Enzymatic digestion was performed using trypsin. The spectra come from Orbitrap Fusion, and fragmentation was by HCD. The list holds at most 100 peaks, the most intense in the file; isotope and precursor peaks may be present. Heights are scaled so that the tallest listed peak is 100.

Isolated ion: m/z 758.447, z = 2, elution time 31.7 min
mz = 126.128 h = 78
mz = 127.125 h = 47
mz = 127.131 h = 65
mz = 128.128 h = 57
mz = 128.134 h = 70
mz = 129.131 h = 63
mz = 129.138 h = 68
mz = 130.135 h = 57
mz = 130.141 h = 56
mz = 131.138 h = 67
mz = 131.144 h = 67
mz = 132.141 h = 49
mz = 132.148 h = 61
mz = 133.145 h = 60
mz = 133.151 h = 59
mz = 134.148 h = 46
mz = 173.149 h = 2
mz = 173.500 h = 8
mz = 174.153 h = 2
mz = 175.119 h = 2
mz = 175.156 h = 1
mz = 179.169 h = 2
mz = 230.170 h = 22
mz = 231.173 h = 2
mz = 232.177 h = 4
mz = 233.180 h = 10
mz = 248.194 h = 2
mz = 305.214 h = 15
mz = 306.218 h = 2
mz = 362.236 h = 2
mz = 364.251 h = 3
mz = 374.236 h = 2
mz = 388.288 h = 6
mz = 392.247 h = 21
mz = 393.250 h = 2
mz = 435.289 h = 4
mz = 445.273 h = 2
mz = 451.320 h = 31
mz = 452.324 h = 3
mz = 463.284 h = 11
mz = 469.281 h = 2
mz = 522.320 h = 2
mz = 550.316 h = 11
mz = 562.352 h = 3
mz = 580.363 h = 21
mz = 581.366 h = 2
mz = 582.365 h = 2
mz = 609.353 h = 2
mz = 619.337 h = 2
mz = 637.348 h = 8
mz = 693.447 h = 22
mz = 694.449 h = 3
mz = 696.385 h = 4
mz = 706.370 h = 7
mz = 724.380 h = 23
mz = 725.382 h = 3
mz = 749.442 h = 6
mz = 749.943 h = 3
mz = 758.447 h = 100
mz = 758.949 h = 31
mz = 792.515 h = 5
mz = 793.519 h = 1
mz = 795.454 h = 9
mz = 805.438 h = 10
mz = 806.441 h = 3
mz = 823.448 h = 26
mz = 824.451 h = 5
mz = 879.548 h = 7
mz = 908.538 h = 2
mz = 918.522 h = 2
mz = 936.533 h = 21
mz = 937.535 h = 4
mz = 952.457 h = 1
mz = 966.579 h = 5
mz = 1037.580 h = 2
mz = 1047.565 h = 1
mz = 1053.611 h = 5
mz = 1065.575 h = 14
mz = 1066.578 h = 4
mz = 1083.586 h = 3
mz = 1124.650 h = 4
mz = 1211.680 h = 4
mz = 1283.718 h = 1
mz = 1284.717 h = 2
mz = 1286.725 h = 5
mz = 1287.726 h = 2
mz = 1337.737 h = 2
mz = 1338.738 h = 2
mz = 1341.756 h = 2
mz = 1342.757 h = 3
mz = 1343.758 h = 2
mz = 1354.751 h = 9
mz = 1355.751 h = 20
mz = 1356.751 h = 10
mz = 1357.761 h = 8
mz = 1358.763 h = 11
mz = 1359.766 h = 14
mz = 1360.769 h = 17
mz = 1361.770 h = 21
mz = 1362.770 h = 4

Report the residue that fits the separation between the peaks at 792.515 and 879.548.
The gap amounts to 87.033; the matching residue is serine (S) at residue mass 87.032.

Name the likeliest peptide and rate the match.
[TMTpro]-SASSSVIEK[TMTpro]
ID confidence: 0.99

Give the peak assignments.
451.320 (y1) | 580.363 (y2) | 693.447 (y3) | 792.515 (y4) | 879.548 (y5) | 966.579 (y6) | 1053.611 (y7) | 1124.650 (y8) | 392.247 (b1) | 463.284 (b2) | 550.316 (b3) | 637.348 (b4) | 724.380 (b5) | 823.448 (b6) | 936.533 (b7) | 1065.575 (b8) | 562.352 (y2-H2O) | 445.273 (b2-H2O) | 619.337 (b4-H2O) | 706.370 (b5-H2O) | 805.438 (b6-H2O) | 918.522 (b7-H2O) | 1047.565 (b8-H2O) | 364.251 (a1) | 435.289 (a2) | 522.320 (a3) | 609.353 (a4) | 696.385 (a5) | 795.454 (a6) | 908.538 (a7) | 1037.580 (a8) | 749.442 (parent-H2O²⁺) | 758.447 (parent²⁺) | 305.214 (intact tag) | 126.128 (reporter) | 127.125 (reporter) | 127.131 (reporter) | 128.128 (reporter) | 128.134 (reporter) | 129.131 (reporter) | 129.138 (reporter) | 130.135 (reporter) | 130.141 (reporter) | 131.138 (reporter) | 131.144 (reporter) | 132.141 (reporter) | 132.148 (reporter) | 133.145 (reporter) | 133.151 (reporter) | 134.148 (reporter) | 306.218 (intact tag+i) | 393.250 (b1+i) | 452.324 (y1+i) | 581.366 (y2+i) | 694.449 (y3+i) | 725.382 (b5+i) | 749.943 (parent-H2O²⁺+i) | 758.949 (parent²⁺+i) | 793.519 (y4+i) | 806.441 (b6-H2O+i) | 824.451 (b6+i) | 937.535 (b7+i) | 1066.578 (b8+i)

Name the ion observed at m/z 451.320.
m/z 451.320 is y1: the last residue (K), charge 1+.

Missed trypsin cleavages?
There are none.

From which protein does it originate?
Protein phosphatase 1 regulatory subunit (Ppp1r12c, A0A0G2K4R1), residues 452 to 460.